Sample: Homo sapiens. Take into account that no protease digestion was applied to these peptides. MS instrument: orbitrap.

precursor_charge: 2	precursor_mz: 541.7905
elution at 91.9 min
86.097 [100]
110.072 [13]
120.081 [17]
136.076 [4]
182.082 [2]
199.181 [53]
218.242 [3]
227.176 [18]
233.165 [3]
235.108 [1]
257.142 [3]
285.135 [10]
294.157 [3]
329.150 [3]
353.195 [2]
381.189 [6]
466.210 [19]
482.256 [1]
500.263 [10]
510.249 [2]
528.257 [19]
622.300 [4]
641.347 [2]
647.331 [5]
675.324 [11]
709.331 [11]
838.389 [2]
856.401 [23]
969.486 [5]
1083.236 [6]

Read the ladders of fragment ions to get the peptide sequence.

The precursor appears at m/z 541.7905 with charge 2+; its neutral mass is 1081.566 Da.

y ladder as read from the C-terminus, with water plus a proton (19.018) as the base:
y1 182.082: +163.064 = Y
y2 329.150: +147.068 = F
y3 466.210: +137.060 = H
y ion 622.300: +156.090 = maybe R, or G + V; order not shown
y ion 709.331: +87.031 = S
y ion 856.401: +147.070 = F
y ion 969.486: +113.085 = L/I
Step from the final y ion to the whole peptide (MH+): 113.09 = L/I

Reading, N- to C-terminus: LLFS[156.090 Da]HFY (unresolved stretches are given as masses). L stands for leucine or isoleucine, which have the same mass.

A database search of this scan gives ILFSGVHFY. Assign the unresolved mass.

Gap 156.090 -> GV (156.090)
The whole peptide comes to 1081.560 Da, against 1081.566 measured.

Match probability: 99%
Peaks accounted for:
ion	m/z
y1	182.082
y2	329.150
y3	466.210
y5	622.300
y6	709.331
y7	856.401
y8	969.486
b2	227.176
y7-H2O	838.389
a2	199.181
FS internal	235.108
HF-CO internal	257.142
HF internal	285.135
GVH internal	294.157
SGVH internal	381.189
imm L/I	86.097
imm H	110.072
imm F	120.081
imm Y	136.076